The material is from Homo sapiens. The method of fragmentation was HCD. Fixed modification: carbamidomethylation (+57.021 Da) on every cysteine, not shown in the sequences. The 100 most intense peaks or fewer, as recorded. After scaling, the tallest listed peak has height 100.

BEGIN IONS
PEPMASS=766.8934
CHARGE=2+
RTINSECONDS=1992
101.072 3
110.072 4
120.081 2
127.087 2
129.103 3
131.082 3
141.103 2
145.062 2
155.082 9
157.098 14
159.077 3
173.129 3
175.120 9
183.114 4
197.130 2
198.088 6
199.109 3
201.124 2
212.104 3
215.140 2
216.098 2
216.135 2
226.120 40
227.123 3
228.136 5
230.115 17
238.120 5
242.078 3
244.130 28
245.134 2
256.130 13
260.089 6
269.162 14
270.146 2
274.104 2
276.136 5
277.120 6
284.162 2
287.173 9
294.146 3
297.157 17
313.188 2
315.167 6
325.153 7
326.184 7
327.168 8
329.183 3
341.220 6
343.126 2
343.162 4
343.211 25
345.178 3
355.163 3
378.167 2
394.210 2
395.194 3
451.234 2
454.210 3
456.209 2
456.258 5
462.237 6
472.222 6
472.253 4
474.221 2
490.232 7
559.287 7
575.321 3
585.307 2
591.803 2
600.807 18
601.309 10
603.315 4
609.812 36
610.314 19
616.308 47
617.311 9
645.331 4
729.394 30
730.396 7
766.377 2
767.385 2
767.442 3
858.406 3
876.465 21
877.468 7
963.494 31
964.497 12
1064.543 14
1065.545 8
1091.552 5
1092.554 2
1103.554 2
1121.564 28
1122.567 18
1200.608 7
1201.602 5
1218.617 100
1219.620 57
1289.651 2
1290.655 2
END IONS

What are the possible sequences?
VGSAPGTSFLGSEPAR (0.99)

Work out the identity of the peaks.
mz,ion
1218.617,y12
1219.620,y12 isotope
616.308,y6
226.120,b3-H2O
609.812,y12++
963.494,y9
729.394,y7
1121.564,y11
244.130,b3
343.211,y3
876.465,y8
610.314,y12++ isotope
600.807,y12-H2O++
1122.567,y11 isotope
297.157,b4-H2O
157.098,b2
1064.543,y10
256.130,SAP internal
964.497,y9 isotope
601.309,y12-H2O++ isotope
175.120,y1
617.311,y6 isotope
287.173,a4
155.082,PG internal
1065.545,y10 isotope
327.168,APGT internal
730.396,y7 isotope
559.287,y5
326.184,y3-NH3
490.232,PGTSF internal
877.468,y8 isotope
1200.608,y12-H2O
198.088,GSA-H2O internal
315.167,b4
1201.602,y12-H2O isotope
238.120,SAP-H2O internal
472.253,y4
343.162,PGTS internal
645.331,y13++
603.315,PGTSFL internal
227.123,b3-H2O isotope
129.103,a2
159.077,SA internal
131.082,SA-CO internal
127.087,PG-CO internal
120.081,immonium F
216.135,a3
1289.651,y13
394.210,b5-H2O
245.134,b3 isotope
216.098,GSA internal
1103.554,y11-H2O
145.062,GS internal
274.104,GSE internal
451.234,b6-H2O
1290.655,y13 isotope